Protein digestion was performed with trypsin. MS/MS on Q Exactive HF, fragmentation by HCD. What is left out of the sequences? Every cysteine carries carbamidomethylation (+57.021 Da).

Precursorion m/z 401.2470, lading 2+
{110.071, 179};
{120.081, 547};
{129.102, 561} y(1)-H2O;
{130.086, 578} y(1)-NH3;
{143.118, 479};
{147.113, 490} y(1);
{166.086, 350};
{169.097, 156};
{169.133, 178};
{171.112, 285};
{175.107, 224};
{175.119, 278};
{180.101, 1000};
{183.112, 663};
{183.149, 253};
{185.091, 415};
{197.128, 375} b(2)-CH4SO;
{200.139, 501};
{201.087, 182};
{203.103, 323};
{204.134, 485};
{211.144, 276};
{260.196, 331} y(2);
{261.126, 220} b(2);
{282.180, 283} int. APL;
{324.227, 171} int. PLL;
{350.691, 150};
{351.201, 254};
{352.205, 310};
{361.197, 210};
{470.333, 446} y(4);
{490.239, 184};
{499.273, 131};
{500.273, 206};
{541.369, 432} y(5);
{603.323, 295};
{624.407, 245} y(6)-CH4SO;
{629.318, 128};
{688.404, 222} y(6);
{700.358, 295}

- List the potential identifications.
  1. LM[Oxidation]APLLK (prob. 0.99)

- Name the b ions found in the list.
  b2.

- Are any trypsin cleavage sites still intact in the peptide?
  Zero missed sites.

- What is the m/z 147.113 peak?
  m/z 147.113 is identified as y(1), representing the last residue (K), charge 1+.

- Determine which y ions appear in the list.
  y1, y2, y4, y5 and y6.